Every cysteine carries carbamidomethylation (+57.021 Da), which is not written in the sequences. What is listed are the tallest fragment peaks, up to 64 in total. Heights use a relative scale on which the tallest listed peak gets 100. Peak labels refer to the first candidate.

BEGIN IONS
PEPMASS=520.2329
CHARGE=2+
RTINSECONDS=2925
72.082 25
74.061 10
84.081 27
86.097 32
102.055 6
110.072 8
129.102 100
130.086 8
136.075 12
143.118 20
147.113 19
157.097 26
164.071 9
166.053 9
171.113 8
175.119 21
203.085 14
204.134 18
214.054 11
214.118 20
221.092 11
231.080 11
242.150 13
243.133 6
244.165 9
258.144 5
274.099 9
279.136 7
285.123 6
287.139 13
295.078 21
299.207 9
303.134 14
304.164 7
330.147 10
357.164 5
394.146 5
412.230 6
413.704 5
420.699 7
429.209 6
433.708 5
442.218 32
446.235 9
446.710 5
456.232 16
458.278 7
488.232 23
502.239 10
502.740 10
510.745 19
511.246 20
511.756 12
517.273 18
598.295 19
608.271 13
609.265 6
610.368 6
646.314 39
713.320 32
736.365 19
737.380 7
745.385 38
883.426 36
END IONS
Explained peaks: imm. V = 72.08, imm. E = 102.06, y1 = 175.12, b2-CH4SO = 231.08, b2 = 295.08, y2 = 304.16, b3-CH4SO = 330.15, b3 = 394.15, y4-NH3 = 429.21, y4 = 446.24, y8++ = 446.71, precursor-CH4SO++ = 488.23, y5 = 517.27, y6 = 646.31, y7 = 745.39
Best candidate: M[+15.9949]M[+15.9949]VEAAAER - 99%
Calculated mass: 1038.4474 Da
Precursor error: +3.7 ppm
Bonds covered: 7 of 8
Order taken from the database: none
Apparently also in the isolation window: GVGLDGEHQK, charge 2, m/z 520.26; its peaks: y1 = 147.11, b2 = 157.10, b3 = 214.12, y3 = 412.23, y5 = 598.30, y6 = 713.32, y8 = 883.43

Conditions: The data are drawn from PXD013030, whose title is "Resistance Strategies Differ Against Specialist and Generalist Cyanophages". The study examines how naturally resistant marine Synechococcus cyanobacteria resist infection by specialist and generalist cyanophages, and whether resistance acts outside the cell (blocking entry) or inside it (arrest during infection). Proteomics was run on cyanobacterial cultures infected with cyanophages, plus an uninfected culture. Conditions of this sample: organism: Synechococcus; treatment: cyanophage infection. Proteins were digested with trypsin. Instrument used: Q Exactive. Fragmentation used: HCD.